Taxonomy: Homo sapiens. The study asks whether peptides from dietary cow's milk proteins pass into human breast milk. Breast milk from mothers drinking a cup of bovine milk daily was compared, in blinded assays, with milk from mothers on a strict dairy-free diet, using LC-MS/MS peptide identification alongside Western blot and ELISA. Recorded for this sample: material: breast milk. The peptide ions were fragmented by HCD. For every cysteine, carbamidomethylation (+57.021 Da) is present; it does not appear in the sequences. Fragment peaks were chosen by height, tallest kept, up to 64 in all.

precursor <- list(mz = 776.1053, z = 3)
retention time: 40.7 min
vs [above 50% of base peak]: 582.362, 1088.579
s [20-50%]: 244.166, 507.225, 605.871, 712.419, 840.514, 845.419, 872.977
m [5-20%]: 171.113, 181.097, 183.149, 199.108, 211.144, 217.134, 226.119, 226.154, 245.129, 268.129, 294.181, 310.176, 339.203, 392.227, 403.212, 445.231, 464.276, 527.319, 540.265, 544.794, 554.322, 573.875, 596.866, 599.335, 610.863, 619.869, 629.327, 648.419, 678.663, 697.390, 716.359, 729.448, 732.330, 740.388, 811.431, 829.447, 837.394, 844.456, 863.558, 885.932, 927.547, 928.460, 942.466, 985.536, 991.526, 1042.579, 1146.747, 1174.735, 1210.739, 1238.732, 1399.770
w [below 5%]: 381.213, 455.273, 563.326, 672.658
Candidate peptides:
1. RVM[Oxidation]PVLKSPTIPFFDPQIPK [99%]
Mods: oxidation on M3
Mass error: +0.9 ppm
Explained intensity: 71%
Source protein: Beta-casein (CSN2, P05814)
Position in protein: 113-132
Species: Homo sapiens
Matched peaks:
int(PT-CO) 171.11
int(PT-H2O) 181.10
int(IP-CO) 183.15
int(PT) 199.11
int(IP) 211.14
int(PF-CO) 217.13
int(PQ) 226.12
y2-H2O 226.15
y2 244.17
int(PF) 245.13
int(PQI) 339.20
b3 403.21
b8-H2O++ 455.27
b8++ 464.28
int(PFFD) 507.23
y9++ 544.79
b10-H2O++ 554.32
b10++ 563.33
y5 582.36
b5 599.34
b11-H2O++ 610.86
b11++ 619.87
b6-CH4SO 648.42
y6 697.39
b6 712.42
b7 840.51
y7 844.46
b15++ 872.98
b8 927.55
b17++ 985.54
y8 991.53
y9 1088.58
b11-CH4SO 1174.74
a11 1210.74
b11 1238.73
y12 1399.77